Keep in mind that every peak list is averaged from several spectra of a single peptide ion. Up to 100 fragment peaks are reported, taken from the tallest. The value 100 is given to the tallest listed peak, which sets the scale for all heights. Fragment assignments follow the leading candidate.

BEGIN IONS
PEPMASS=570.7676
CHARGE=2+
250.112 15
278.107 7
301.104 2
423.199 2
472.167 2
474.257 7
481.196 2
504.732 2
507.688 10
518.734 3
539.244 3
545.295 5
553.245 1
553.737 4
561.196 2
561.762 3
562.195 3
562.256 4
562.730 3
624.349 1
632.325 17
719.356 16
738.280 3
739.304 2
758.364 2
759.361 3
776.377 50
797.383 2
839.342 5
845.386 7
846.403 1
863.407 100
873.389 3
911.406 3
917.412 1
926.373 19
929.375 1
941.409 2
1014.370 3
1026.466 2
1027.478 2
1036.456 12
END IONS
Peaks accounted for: 250.112 a2; 278.107 b2; 423.199 y9-H2O^2; 474.257 y4; 504.732 y10-H2O^2; 545.295 y5; 632.325 y6; 719.356 y7; 758.364 y8-H2O; 776.377 y8; 863.407 y9; 1026.466 y10
Putative peptide: NYSGSSAEGLR, 99%
Calculated monoisotopic mass: 1139.5207 Da | Intensity explained: 66% | Residues whose order the peaks leave open: E8-R11

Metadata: Sample origin: Zea mays. Dissociation method: CID.